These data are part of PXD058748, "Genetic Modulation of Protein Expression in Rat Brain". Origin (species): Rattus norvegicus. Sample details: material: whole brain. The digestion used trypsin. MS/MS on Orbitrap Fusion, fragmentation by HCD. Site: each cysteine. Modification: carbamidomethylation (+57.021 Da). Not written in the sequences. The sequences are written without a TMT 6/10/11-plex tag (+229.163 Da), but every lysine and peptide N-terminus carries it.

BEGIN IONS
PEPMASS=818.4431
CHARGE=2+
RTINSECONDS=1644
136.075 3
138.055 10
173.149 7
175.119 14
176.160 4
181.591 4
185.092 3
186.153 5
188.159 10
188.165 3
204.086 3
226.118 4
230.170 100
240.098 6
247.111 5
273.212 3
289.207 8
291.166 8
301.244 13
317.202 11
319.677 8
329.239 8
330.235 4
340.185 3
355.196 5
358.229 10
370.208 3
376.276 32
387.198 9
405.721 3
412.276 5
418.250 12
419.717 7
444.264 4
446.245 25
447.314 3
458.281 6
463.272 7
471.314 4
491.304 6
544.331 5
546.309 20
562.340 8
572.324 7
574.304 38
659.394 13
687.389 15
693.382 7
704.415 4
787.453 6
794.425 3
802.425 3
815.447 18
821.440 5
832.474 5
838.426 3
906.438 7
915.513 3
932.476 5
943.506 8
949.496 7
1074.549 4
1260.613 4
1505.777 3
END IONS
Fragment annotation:
ion	m/z
y1 +K	376.276
y2 +D	491.304
y3 +A	562.340
y4 +M	693.382
y5 +Q	821.440
y6 +Q	949.496
b1 +S	317.202
b2 +E	446.245
b3 +Q	574.304
b4 +I	687.389
b5 +Q	815.447
b6 +Q	943.506
b7 +M	1074.549
b9 +AD	1260.613
y3-H2O	544.331
y6-NH3	932.476
a1	289.207
a2	418.250
a3	546.309
a4	659.394
a5	787.453
a6	915.513
int. QIQ	370.208
intact tag	230.170
Candidates:
1) SEQIQQMADK (confident, 99%)
PTMs: only the fixed ones
Chemical formula: C63[13C]8H120N16[15N]2O23S
Calculated monoisotopic mass: 1634.8704 Da
Error: +0.8 ppm
Share of listed intensity explained: 62%
Backbone bonds with an ion: 9 of 9
From protein: Citron rho-interacting kinase (Cit, E9PSL7)
Measured neutral mass: 1634.872 Da